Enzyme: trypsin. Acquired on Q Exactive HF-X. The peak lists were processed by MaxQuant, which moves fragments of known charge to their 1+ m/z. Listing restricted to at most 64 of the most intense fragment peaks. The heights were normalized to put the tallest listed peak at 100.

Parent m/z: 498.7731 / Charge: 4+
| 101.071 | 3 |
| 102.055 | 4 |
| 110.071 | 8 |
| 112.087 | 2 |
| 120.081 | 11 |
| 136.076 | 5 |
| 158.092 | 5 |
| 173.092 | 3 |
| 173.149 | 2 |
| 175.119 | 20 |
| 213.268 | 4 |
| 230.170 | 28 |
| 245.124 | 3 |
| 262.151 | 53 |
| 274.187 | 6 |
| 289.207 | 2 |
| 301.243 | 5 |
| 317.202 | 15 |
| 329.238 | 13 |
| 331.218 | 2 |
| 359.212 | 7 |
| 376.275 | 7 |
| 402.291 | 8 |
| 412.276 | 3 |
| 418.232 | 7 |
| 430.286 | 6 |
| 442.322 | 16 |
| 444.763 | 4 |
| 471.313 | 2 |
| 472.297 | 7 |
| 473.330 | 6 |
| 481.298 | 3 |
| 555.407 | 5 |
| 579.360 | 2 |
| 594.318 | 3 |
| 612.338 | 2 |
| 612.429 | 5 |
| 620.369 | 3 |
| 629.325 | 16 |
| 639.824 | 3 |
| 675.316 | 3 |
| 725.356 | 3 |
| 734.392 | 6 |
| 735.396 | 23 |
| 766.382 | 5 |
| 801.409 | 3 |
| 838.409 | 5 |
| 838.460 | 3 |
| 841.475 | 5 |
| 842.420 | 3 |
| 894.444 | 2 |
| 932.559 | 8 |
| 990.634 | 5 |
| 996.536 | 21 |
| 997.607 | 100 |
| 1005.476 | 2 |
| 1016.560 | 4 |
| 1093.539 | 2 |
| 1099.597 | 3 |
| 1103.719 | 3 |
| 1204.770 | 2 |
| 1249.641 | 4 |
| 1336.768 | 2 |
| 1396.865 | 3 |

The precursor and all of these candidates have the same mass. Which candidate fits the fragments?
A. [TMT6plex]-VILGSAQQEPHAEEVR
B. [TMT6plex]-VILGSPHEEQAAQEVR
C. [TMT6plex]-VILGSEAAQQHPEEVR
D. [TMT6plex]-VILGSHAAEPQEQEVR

The peptide is [TMT6plex]-VILGSEAAQQHPEEVR (C).

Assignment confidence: firm
Assignments: 101.071 imm. Q, 102.055 imm. E, 110.071 imm. H, 112.087 imm. R-NH3, 158.092 y1-NH3, 175.119 y1, 230.170 tag ion, 274.187 y2, 301.243 a1, 329.238 b1, 442.322 b2, 555.407 b3, 612.429 b4, 629.325 y5, 766.382 y6, 894.444 y7, 996.536 parent++, 1005.476 y8-NH3, 1093.539 y9